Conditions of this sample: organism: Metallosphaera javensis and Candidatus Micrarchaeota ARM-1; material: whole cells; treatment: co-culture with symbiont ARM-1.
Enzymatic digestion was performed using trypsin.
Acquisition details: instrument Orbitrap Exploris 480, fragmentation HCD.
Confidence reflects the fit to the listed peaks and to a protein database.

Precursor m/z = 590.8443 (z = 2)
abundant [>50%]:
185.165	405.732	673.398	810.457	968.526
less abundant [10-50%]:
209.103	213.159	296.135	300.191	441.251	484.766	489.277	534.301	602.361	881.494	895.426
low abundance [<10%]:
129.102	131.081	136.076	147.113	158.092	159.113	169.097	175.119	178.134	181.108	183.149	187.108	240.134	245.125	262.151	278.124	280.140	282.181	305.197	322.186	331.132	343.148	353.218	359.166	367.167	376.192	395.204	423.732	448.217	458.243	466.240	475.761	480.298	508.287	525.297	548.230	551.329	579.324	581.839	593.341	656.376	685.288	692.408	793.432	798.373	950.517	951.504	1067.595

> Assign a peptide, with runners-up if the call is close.
IVSAHALLNSR (confidence 99%)

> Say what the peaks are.
  968.526 y9+
  673.398 y6+
  185.165 a2+
  405.732 y7++
  810.457 y7+
  602.361 y5+
  484.766 y9++
  213.159 b2+
  534.301 y10++
  489.277 y4+
  881.494 y8+
  209.103 AH internal
  296.135 SAH internal
  441.251 y8++
  300.191 b3+
  175.119 y1+
  282.181 b3-H2O+
  1067.595 y10+
  579.324 b6+
  376.192 y3+
  508.287 b5+
  187.108 VS internal
  181.108 AH-CO internal
  951.504 y9-NH3+
  278.124 SAH-H2O internal
  692.408 b7+
  353.218 b4-H2O+
  262.151 y2+
  793.432 y7-NH3+
  475.761 y9-H2O++
  950.517 y9-H2O+
  581.839 prec-H2O++
  359.166 y3-NH3+
  395.204 VSAH internal
  525.297 y10-H2O++
  280.140 AHA internal
  551.329 a6+
  159.113 VS-CO internal
  158.092 y1-NH3+
  169.097 VS-H2O internal
  322.186 HAL internal
  656.376 y6-NH3+
  245.125 y2-NH3+